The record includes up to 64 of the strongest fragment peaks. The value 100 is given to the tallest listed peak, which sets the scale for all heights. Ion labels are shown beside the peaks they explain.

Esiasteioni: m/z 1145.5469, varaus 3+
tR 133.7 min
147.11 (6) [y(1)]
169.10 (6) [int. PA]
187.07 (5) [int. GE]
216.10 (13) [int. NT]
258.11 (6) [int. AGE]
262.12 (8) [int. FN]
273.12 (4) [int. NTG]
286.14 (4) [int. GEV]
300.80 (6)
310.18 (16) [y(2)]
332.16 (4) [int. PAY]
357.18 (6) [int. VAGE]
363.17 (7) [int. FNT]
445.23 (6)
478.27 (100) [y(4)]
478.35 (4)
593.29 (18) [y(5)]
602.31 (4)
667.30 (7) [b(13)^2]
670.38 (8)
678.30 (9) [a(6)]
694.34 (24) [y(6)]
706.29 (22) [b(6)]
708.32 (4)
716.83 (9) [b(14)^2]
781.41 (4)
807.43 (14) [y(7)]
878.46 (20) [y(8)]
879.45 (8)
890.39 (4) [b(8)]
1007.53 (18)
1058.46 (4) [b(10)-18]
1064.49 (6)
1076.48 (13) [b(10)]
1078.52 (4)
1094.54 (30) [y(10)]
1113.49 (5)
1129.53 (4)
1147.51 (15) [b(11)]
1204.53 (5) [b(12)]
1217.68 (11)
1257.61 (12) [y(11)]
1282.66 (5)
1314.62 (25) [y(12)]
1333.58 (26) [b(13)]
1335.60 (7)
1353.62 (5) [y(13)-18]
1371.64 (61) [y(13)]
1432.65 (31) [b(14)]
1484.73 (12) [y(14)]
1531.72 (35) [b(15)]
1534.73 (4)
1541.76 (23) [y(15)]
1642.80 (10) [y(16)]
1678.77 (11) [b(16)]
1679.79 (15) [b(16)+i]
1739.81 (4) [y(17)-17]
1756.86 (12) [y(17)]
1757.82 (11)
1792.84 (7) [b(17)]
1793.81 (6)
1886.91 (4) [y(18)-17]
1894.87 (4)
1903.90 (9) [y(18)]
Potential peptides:
* GYSFGH[Carbamidomethyl]PSSVAGEVVFNTGLGGYSEALTDPAYK 0.60
* [Carbamidomethyl]-GYSFGHPSSVAGEVVFNTGLGGYSEALTDPAYK 0.05
The site of the modification is ambiguous.
Observed mass: 3433.619 Da

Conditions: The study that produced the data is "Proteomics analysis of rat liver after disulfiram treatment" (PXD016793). The analysed material came from Rattus norvegicus. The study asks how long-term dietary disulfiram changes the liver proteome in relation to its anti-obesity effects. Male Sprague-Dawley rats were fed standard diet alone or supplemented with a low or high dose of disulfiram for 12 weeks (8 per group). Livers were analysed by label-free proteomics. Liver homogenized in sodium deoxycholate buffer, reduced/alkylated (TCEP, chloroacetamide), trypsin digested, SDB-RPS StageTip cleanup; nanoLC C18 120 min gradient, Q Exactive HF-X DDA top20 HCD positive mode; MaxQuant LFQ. Sample details: strain: Sprague-Dawley; material: liver; treatment: disulfiram; dose: 100 mg/kg body weight; medium: standard diet; time: 12 weeks. Digested with trypsin. The peptide ions were fragmented by HCD.